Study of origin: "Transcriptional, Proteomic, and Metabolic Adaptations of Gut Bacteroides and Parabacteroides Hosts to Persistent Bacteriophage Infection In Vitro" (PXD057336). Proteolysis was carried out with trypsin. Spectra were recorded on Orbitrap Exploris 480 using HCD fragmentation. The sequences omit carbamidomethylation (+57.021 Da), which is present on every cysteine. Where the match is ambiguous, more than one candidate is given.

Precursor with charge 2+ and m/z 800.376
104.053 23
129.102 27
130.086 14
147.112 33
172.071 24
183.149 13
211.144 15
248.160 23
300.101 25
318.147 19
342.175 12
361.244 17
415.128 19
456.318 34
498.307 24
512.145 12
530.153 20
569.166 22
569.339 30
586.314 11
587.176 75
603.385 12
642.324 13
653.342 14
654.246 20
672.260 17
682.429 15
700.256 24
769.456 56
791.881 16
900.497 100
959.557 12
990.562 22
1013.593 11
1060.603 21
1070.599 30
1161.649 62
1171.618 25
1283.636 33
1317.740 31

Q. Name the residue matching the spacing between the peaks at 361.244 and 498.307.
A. Peak-to-peak difference 137.063; matches histidine (H), residue mass 137.059.

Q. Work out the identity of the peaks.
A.
147.112	y1
248.160	y2
361.244	y3
498.307	y4
569.339	y5
682.429	y6
769.456	y7
900.497	y8
1070.599	y10
300.101	b3
415.128	b4
530.153	b5
587.176	b6
700.256	b7
129.102	y1-H2O
130.086	y1-NH3
1283.636	y12-NH3
642.324	y12-NH3(2+)
512.145	b5-H2O
569.166	b6-H2O
672.260	a7
104.053	imm(M)

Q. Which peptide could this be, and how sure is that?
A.
#1 [Gln->pyro-Glu]-QGMDDGIMSIAHLTK, firm

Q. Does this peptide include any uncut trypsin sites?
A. No missed cleavages.

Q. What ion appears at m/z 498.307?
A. The peak at m/z 498.307 belongs to y4, i.e. the last 4 residues (HLTK), charge 1+.

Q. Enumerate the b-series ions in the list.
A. b3, b4, b5, b6 and b7.